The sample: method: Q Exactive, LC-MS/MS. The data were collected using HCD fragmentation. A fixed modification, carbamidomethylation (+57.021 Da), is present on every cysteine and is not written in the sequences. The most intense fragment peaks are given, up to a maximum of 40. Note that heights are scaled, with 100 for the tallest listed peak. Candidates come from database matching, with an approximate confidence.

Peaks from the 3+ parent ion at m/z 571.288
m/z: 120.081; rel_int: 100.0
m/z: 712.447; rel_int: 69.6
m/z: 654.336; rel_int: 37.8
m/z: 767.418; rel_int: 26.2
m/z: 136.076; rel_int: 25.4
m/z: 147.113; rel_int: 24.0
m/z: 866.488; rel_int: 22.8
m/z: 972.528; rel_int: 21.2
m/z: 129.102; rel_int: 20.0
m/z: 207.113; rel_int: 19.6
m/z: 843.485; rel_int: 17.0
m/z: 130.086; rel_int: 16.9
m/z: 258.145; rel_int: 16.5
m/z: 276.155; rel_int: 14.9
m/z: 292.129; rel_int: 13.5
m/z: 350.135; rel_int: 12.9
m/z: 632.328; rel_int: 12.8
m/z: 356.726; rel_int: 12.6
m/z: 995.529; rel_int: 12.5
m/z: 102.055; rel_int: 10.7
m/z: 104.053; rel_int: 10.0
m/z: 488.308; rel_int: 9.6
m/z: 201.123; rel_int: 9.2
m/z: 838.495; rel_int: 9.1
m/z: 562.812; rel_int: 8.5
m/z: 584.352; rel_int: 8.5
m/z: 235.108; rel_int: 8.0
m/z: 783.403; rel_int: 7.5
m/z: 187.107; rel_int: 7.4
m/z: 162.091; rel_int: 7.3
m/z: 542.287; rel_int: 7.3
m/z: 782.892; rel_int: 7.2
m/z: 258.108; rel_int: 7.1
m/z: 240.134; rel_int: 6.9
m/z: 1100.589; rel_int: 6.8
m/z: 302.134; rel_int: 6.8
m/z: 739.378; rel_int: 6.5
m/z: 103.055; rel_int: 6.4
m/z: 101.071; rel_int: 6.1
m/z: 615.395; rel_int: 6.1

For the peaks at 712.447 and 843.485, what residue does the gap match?
gap=131.038; residue=methionine (M); residue mass=131.040

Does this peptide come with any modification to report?
No, none to report.

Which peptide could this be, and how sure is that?
FSDVYQEMPAQLRK (confident, 99%)

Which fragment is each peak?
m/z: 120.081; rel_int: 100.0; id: F immonium
m/z: 712.447; rel_int: 69.6; id: y6
m/z: 654.336; rel_int: 37.8; id: n/a
m/z: 767.418; rel_int: 26.2; id: n/a
m/z: 136.076; rel_int: 25.4; id: Y immonium
m/z: 147.113; rel_int: 24.0; id: y1
m/z: 866.488; rel_int: 22.8; id: n/a
m/z: 972.528; rel_int: 21.2; id: y8
m/z: 129.102; rel_int: 20.0; id: y1-H2O
m/z: 207.113; rel_int: 19.6; id: a2
m/z: 843.485; rel_int: 17.0; id: y7
m/z: 130.086; rel_int: 16.9; id: y1-NH3
m/z: 258.145; rel_int: 16.5; id: n/a
m/z: 276.155; rel_int: 14.9; id: n/a
m/z: 292.129; rel_int: 13.5; id: int YQ
m/z: 350.135; rel_int: 12.9; id: b3
m/z: 632.328; rel_int: 12.8; id: y10^2
m/z: 356.726; rel_int: 12.6; id: y6^2
m/z: 995.529; rel_int: 12.5; id: n/a
m/z: 102.055; rel_int: 10.7; id: E immonium
m/z: 104.053; rel_int: 10.0; id: M immonium
m/z: 488.308; rel_int: 9.6; id: n/a
m/z: 201.123; rel_int: 9.2; id: n/a
m/z: 838.495; rel_int: 9.1; id: n/a
m/z: 562.812; rel_int: 8.5; id: n/a
m/z: 584.352; rel_int: 8.5; id: n/a
m/z: 235.108; rel_int: 8.0; id: b2
m/z: 783.403; rel_int: 7.5; id: n/a
m/z: 187.107; rel_int: 7.4; id: n/a
m/z: 162.091; rel_int: 7.3; id: n/a
m/z: 542.287; rel_int: 7.3; id: y9-NH3^2
m/z: 782.892; rel_int: 7.2; id: y13^2
m/z: 258.108; rel_int: 7.1; id: int QE
m/z: 240.134; rel_int: 6.9; id: n/a
m/z: 1100.589; rel_int: 6.8; id: y9
m/z: 302.134; rel_int: 6.8; id: int SDV
m/z: 739.378; rel_int: 6.5; id: y12^2
m/z: 103.055; rel_int: 6.4; id: n/a
m/z: 101.071; rel_int: 6.1; id: Q immonium
m/z: 615.395; rel_int: 6.1; id: y5

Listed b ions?
b2 and b3.

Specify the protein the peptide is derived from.
2-oxoisovalerate dehydrogenase subunit alpha, mitochondrial (BCKDHA, P12694), residues 409 to 422.

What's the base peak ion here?
At m/z 120.081: F immonium, corresponding to the immonium ion of phenylalanine.